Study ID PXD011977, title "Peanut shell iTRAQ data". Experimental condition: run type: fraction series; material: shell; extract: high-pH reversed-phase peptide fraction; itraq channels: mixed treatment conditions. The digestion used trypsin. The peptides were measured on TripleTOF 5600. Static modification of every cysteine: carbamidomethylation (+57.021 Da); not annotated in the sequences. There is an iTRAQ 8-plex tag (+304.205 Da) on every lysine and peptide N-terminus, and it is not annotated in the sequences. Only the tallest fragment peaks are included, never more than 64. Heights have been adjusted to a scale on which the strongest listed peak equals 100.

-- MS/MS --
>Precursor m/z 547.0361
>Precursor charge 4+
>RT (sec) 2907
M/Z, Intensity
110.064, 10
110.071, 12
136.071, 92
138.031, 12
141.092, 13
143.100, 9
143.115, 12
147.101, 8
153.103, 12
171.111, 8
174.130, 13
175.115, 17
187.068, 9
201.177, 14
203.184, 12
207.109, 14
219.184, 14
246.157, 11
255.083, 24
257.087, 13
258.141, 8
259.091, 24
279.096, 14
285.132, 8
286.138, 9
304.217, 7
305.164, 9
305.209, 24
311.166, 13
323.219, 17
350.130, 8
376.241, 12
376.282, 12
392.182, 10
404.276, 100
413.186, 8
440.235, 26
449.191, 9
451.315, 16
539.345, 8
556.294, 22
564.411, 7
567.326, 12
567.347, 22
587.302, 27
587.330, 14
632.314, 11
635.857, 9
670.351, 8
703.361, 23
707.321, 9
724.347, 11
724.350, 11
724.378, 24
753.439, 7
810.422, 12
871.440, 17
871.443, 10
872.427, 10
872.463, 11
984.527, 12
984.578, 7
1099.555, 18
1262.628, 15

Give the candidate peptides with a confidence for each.
VYADGIYDLFHFGHAR [very high]

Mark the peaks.
y2+ (246.157); y4+ (440.235); y5+ (587.302); y6+ (724.350); y7+ (871.440); y8+ (984.527); y9+ (1099.555); y10+ (1262.628); b1+ (404.276); b2+ (567.347); b5+ (810.422); a1+ (376.282); a2+ (539.345); int IYD (392.182); Imm-H (110.071)